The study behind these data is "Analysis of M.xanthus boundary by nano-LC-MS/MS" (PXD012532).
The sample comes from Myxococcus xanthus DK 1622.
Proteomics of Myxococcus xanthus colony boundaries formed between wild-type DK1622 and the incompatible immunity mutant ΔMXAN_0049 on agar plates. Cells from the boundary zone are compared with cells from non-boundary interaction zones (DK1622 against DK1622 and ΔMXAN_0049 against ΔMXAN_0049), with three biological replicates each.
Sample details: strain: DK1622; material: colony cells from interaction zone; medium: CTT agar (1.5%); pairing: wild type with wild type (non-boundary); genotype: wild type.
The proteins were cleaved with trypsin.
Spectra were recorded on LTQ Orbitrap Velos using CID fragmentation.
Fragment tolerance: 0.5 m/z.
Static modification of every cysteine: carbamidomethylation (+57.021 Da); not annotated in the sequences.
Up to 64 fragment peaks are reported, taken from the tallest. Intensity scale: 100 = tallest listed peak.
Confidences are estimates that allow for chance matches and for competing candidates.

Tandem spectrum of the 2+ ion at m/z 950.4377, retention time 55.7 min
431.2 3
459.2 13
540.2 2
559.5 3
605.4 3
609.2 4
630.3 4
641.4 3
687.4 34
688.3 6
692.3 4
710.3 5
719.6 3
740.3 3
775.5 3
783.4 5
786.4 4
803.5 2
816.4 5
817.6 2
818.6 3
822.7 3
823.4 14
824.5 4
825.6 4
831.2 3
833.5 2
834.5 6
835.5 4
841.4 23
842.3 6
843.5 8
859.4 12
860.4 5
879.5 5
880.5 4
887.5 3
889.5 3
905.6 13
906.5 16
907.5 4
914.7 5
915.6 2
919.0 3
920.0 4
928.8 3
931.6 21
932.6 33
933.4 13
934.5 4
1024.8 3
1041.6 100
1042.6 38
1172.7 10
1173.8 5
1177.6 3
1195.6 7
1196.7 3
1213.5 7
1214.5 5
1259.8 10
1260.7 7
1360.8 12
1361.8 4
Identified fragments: y4 = 431.2, y6 +AQ = 630.3, y7 +G = 687.4, y8 +V = 786.4, y9 +G = 843.5, y11 +PT = 1041.6, y12 +M = 1172.7, y13 +S = 1259.8, y14 +T = 1360.8, y17^2 +SGY = 834.5, b5 = 540.2, b6 +T = 641.4, b8 +SM = 859.4, b12 = 1213.5, b7-H2O = 710.3, b8-H2O = 841.4, b12-H2O = 1195.6, y7 13C = 688.3, b8-H2O 13C = 842.3, b8 13C = 860.4, y11 13C = 1042.6, y12 13C = 1173.8, b12-H2O 13C = 1196.7, b12 13C = 1214.5, y13 13C = 1260.7, y14 13C = 1361.8
Peptide: MTSGYTSMPTGVGAQAANR - very strong, 99%
Mods: none; Elemental formula: C77H126N24O28S2; Calculated mass: 1898.8615 Da; Explained intensity: 59%; Backbone bonds with an ion: 10 of 18; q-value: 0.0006; Protein match: Conserved domain protein (MXAN_5024, Q1D2E4); Organism: Myxococcus xanthus; Neutral mass: 1898.861 Da; Stretches of unproven order: M1-T2, S3-Y5, P9-T10, A14-Q15, A16-R19